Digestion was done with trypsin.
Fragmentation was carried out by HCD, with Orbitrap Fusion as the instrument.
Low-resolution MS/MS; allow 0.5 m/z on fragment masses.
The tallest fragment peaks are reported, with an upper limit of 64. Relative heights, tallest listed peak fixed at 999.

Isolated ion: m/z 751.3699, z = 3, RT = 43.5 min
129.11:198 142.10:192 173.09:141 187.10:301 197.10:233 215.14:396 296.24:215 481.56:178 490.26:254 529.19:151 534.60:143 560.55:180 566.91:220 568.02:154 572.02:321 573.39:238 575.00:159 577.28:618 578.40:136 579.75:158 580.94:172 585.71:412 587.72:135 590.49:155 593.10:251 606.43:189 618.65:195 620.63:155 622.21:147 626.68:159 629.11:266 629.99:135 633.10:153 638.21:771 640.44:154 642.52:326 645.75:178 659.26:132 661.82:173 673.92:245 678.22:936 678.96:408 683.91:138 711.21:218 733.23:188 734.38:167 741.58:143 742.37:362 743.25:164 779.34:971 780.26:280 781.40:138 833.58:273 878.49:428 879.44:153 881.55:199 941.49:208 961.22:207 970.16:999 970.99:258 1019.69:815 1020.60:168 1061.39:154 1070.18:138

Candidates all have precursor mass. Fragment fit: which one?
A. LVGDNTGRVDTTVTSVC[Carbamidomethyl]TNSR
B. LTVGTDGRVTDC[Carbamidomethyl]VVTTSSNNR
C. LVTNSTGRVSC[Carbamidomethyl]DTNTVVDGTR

LTVGTDGRVTDC[Carbamidomethyl]VVTTSSNNR, listed as B. Ion types: b and y; matched: 2 for A, 15 for B and 5 for C.

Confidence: 99%
Peaks accounted for: [(187.10, "a2"), (197.10, "b2-H2O"), (215.14, "b2"), (296.24, "b3-H2O"), (490.26, "y4"), (577.28, "y5"), (578.40, "y5 isotope"), (626.68, "y11++"), (638.21, "b12++"), (678.22, "y6"), (678.96, "b13-H2O++"), (779.34, "y7"), (780.26, "y7 isotope"), (833.58, "y15++"), (878.49, "y8"), (879.44, "y8 isotope"), (941.49, "y17++"), (970.16, "y18++"), (1019.69, "y19++"), (1070.18, "y20++")]